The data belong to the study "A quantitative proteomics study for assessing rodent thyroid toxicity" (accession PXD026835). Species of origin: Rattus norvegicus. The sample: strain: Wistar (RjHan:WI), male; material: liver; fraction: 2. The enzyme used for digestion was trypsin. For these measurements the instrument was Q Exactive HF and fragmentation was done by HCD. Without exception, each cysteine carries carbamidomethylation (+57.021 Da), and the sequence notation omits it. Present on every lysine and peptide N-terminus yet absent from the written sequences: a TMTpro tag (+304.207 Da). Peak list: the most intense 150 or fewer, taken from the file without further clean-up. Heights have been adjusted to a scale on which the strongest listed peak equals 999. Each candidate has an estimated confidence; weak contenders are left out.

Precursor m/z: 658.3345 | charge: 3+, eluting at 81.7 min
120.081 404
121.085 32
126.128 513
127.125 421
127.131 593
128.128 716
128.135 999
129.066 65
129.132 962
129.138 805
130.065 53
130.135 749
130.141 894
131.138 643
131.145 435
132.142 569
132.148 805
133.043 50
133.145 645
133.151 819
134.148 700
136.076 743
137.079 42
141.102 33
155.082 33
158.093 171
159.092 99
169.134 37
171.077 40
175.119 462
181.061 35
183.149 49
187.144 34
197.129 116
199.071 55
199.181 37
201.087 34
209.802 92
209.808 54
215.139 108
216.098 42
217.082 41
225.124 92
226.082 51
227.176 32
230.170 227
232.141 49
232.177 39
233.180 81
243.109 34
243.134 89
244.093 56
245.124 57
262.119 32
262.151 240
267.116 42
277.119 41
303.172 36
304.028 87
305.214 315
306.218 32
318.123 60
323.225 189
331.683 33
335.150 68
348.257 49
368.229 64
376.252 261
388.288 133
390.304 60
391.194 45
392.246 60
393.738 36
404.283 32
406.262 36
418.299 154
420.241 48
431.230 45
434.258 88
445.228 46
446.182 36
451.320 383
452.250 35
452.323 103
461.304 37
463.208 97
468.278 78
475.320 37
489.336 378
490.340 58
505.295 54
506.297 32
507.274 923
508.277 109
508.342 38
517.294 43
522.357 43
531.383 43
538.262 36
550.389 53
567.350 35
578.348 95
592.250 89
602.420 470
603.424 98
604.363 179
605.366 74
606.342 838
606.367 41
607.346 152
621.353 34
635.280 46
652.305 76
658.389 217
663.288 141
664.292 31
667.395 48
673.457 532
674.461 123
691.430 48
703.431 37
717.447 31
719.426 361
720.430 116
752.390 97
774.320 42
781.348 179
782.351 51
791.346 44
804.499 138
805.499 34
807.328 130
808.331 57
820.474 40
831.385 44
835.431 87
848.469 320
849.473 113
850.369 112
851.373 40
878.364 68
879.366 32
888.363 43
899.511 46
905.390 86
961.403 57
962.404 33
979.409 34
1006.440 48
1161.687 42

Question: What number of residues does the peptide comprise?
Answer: It has 14 residues.

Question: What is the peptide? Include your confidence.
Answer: ALLAMYTNQAEQCR - 0.99

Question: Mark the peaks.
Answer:
126.13	reporter
127.13	reporter
127.13	reporter
128.13	reporter
128.14	reporter
129.13	reporter
129.14	reporter
130.14	reporter
130.14	reporter
131.14	reporter
131.15	reporter
132.14	reporter
132.15	reporter
133.04	immonium C(cam)
133.15	reporter
133.15	reporter
134.15	reporter
136.08	immonium Y
137.08	immonium Y 13C
158.09	y1-NH3+
175.12	y1+
305.21	intact tag
306.22	intact tag 13C
318.12	y2-NH3+
335.15	y2+
348.26	a1+
376.25	b1+
446.18	y3-NH3+
463.21	y3+
489.34	b2+
490.34	b2+ 13C
592.25	y4+
602.42	b3+
603.42	b3+ 13C
663.29	y5+
664.29	y5+ 13C
673.46	b4+
674.46	b4+ 13C
774.32	y6-NH3+
791.35	y6+
804.50	b5+
805.50	b5+ 13C
888.36	y7-NH3+
905.39	y7+
1006.44	y8+

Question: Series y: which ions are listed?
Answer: y1, y2, y3, y4, y5, y6, y7 and y8.

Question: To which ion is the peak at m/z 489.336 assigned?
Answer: m/z 489.336 is assigned as b2+, that is, the first 2 residues (AL), charge 1+.

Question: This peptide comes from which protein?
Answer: Signal recognition particle subunit SRP72 (rCG_57035, A6JCW4), residues 330 to 343; number of other genes with the same peptide: 1.

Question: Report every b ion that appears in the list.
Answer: b1, b2, b3, b4 and b5.